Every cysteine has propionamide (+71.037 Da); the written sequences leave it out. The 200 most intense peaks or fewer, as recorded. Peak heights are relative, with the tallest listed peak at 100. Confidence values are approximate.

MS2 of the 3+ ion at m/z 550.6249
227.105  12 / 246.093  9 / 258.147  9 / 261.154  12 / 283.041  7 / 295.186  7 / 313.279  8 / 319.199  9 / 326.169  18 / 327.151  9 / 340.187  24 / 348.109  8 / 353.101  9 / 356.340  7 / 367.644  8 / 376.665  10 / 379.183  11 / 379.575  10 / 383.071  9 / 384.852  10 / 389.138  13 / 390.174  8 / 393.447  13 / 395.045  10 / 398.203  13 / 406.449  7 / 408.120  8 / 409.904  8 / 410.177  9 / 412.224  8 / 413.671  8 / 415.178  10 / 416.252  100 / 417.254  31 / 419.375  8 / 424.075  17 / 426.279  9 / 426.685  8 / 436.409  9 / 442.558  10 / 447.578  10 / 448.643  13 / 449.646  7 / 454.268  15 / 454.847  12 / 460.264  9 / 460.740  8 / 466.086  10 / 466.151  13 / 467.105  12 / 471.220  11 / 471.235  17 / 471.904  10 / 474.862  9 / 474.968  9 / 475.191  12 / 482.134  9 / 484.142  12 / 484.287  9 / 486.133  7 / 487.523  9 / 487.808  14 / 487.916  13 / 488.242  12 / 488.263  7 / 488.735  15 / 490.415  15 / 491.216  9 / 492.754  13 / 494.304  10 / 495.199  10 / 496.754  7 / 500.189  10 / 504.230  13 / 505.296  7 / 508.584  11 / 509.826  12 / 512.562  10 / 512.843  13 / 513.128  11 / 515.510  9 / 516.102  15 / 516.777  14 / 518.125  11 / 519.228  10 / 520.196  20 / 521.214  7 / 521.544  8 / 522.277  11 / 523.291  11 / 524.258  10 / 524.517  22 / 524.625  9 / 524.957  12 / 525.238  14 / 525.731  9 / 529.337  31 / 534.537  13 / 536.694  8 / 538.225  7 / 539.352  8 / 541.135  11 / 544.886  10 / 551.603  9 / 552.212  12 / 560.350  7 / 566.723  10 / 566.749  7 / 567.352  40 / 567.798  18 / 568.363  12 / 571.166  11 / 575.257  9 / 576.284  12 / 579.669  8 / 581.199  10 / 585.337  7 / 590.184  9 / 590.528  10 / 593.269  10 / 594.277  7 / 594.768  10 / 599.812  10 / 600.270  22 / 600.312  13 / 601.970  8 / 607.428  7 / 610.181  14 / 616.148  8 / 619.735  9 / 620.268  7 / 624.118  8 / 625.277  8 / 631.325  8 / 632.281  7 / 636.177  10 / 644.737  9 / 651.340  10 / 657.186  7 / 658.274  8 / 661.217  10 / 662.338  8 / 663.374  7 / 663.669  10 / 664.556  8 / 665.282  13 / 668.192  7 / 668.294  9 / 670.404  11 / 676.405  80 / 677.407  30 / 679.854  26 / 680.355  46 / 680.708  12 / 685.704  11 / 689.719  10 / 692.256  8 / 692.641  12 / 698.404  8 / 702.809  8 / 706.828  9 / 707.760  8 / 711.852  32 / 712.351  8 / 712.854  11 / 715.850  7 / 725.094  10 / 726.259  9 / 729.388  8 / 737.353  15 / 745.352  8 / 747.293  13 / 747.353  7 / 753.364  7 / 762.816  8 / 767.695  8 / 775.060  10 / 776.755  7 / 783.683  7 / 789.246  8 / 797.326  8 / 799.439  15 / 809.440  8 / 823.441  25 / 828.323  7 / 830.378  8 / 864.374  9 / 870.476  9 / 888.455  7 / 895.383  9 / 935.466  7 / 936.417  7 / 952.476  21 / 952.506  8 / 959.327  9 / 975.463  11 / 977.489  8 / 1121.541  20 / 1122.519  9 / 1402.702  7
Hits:
1. KVPELMEM[+15.9949]FLPATK [95%]
PTMs: oxidation on M8
Formula: C75H124N16O21S2
Bond coverage: 10 of 13
Precursor neutral mass: 1648.853 Da
Order not fixed by the main ion series: K1-V2, A12-K14
Fragment annotation: y3 (319.20) | int VPE (326.17) | int PEL (340.19) | y7²⁺ (412.22) | y4 (416.25) | y4 13C (417.25) | y11³⁺ (442.56) | b4 (454.27) | int LMEM[+15.9949] (521.21) | y5 (529.34) | b5 (567.35) | int PELME (600.27) | y6 (676.41) | y6 13C (677.41) | y12-CH4SO²⁺ (679.85) | y12²⁺ (711.85) | y12²⁺ 13C (712.35) | y12²⁺ 13C2 (712.85) | y7 (823.44) | y8-NH3 (935.47) | y8 (952.48) | b9 (1121.54)

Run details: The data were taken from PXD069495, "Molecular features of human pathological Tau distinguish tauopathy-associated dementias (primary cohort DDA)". Derived from Homo sapiens. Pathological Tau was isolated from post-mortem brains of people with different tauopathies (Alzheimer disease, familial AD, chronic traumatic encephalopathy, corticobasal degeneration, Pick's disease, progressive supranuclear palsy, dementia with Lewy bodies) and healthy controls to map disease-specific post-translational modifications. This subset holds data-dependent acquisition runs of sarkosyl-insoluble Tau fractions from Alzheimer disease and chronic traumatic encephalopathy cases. Protease used: trypsin. Which instrument? timsTOF Pro.